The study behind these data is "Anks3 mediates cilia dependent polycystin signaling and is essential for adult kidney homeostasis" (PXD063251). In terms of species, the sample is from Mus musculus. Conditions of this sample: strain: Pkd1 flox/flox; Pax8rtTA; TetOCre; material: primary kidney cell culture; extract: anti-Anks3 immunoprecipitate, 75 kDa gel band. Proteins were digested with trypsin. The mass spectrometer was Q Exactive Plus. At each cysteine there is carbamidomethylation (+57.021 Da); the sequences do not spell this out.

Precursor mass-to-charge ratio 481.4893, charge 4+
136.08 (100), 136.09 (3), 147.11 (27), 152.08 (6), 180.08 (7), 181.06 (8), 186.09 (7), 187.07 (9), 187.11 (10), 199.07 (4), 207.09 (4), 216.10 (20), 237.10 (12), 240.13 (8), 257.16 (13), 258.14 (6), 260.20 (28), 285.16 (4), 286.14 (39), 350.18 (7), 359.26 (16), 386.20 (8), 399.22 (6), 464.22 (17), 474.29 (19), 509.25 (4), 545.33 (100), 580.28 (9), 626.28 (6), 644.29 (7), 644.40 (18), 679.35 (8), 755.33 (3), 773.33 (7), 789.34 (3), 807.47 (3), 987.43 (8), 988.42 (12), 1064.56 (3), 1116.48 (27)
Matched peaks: 147.11 (y1+ +K); 260.20 (y2+ +L); 359.26 (y3+ +V); 474.29 (y4+ +D); 545.33 (y5+ +A); 644.40 (y6+ +V); 1064.56 (y10+); 216.10 (b3+ +GAS); 987.43 (b10+); 1116.48 (b11+ +E); 187.07 (int(AD)); 240.13 (int(EK-H2O)); 257.16 (int(KGA)); 258.14 (int(EK)); 286.14 (int(VAD)); 386.20 (int(EKGA)); 399.22 (int(ADVL)); 136.08 (imm(Y))
ID: GASQEEEKGAEYVADVLK
Estimated probability: 0.99
Not ruled out: none in contention
Modified residues: none | Formula: C82H131N21O32 | Intensity explained: 75% | Bond coverage: 10 of 17 | Protein's organism: Mus musculus | Residues whose order the peaks leave open: G1-S3, Q4-K8, G9-A10